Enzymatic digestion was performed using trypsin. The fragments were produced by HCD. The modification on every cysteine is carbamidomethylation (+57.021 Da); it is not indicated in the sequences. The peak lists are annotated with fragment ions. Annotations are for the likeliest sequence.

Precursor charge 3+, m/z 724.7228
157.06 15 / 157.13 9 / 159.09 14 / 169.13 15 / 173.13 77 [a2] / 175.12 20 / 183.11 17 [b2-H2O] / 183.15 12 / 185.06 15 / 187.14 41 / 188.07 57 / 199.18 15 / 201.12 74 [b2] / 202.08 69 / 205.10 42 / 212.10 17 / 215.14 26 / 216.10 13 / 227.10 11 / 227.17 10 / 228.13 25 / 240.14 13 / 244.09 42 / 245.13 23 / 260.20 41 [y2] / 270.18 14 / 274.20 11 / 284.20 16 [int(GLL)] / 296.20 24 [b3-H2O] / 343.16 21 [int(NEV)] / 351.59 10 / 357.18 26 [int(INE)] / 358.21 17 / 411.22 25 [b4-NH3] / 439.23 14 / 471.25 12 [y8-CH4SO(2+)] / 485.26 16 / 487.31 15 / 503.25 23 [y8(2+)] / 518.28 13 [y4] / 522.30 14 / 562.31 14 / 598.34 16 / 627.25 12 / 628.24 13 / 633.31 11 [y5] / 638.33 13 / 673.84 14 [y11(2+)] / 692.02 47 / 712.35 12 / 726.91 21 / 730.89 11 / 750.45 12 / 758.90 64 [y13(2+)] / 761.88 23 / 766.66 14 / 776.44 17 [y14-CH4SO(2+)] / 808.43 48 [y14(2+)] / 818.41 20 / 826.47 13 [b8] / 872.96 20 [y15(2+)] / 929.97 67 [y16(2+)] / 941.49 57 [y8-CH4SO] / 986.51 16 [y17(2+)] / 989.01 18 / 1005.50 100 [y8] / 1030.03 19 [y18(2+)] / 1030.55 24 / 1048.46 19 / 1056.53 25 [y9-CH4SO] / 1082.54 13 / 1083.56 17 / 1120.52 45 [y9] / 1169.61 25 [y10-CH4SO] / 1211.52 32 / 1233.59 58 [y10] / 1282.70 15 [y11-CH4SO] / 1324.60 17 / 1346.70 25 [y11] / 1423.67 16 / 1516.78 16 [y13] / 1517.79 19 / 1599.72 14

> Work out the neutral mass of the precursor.
The expression (m/z − 1.00728) × 3 evaluates to 2171.147 Da.

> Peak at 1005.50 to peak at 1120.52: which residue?
The gap is 115.02, which matches aspartate (D), residue mass 115.03.

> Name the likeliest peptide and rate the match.
1. LSINEVGLLIDPM[Oxidation]KDEELK, confident, 99%
Looks chimeric with: VPGGNILVVLYDEEKEQDR, 3+, precursor 725.05. Ions: y1 175.12, b8 750.45, y8 1048.46, y9 1211.52, y10 1324.60, y11 1423.67